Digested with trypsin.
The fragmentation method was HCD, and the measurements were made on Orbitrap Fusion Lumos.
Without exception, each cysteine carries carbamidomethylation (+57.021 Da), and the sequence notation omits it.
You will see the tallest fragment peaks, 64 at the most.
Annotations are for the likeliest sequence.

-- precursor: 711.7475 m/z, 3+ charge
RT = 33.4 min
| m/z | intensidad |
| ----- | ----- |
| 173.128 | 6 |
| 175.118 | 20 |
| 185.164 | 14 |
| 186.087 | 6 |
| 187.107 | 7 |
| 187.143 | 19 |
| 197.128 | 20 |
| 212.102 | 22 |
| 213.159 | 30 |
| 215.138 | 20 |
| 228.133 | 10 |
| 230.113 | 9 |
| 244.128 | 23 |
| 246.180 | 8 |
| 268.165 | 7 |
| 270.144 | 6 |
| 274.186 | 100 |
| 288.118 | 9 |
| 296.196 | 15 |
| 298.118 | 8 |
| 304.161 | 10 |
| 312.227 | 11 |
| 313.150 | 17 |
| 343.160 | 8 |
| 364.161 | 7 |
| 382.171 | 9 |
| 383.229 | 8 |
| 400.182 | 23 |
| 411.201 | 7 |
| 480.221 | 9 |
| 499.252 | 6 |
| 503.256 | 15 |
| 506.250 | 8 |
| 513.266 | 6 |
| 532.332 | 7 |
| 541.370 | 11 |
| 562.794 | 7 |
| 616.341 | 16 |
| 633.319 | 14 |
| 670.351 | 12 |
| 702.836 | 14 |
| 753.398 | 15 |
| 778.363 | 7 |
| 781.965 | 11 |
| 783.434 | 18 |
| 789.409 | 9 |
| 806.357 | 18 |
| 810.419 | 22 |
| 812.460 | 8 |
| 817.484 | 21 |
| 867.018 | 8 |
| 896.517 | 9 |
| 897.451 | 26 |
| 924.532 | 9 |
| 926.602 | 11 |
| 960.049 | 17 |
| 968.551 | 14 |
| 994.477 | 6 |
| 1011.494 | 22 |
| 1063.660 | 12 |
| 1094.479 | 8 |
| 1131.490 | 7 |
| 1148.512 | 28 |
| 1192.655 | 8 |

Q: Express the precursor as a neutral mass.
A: With 1.00728 as the proton mass, (m/z − 1.00728) × 3 = 2132.221 Da.

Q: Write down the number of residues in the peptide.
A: Length: 21 residues.

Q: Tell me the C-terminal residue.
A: Lysine (K)

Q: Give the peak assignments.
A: y_2 +VK (246.18), y_3 2+ +V (173.13), y_5 +PV (541.37), y_9 (926.60), y_10 +H (1063.66), y_10 2+ (532.33), y_15 2+ (781.97), y_16 2+ +A (817.48), y_17 2+ +V (867.02), y_18 2+ +D (924.53), y_19 2+ +A (960.05), b_2 +LT (215.14), b_2-H2O (197.13), b_3-H2O (268.17), a_2 (187.14), internal VAG (228.13), internal TAD (288.12), internal PVV (296.20)

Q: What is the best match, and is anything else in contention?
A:
* LTADVAGDLTLHGVTKPVVVK - secure
Further peaks fit a co-eluting peptide: VNELGVAEPLVQR, 2+, precursor 712.40. Ions: y_1 (175.12), b_3 (343.16), b_5 (513.27), y_7 (812.46), y_9 (968.55)